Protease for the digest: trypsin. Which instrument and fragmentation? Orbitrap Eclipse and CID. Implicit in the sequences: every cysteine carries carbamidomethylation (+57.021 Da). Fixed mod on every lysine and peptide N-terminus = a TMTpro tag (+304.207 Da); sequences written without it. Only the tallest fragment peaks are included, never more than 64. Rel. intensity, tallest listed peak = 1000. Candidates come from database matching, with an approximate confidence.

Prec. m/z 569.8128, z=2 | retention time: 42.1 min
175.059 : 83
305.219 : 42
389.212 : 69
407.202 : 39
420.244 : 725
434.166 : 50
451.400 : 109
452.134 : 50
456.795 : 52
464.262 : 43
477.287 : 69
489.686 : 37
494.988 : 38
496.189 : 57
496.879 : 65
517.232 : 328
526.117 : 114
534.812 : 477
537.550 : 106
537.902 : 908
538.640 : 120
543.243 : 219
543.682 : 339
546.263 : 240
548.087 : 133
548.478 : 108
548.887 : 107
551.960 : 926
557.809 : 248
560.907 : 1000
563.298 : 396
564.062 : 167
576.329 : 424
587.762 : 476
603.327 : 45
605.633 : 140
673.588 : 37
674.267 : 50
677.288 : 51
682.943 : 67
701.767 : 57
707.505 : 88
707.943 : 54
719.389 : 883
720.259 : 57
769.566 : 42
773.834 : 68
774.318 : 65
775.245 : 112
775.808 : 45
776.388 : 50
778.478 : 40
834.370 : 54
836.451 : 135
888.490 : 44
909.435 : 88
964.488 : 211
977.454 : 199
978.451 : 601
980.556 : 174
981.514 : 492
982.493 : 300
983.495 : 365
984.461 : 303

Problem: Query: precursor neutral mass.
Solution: Result 1137.611 Da; calc: (m/z − 1.00728) × 2.

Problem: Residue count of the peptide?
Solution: It contains 7 residues.

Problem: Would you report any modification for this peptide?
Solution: No modifications to list.

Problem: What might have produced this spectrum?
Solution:
  DGVPYQR (confidence 0.99)

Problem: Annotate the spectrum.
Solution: 305.219 -> whole tag | 420.244 -> b_1 | 546.263 -> y_4-NH3 | 563.298 -> y_4 | 576.329 -> b_3 | 719.389 -> y_6 | 836.451 -> b_5

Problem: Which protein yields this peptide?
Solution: Siderophore biosynthesis non-ribosomal peptide synthetase modules, Bacillibactin synthetase component F (KY5_7448, A0A291QLS3), residues 2212 to 2218; number of other genes with the same peptide: 1.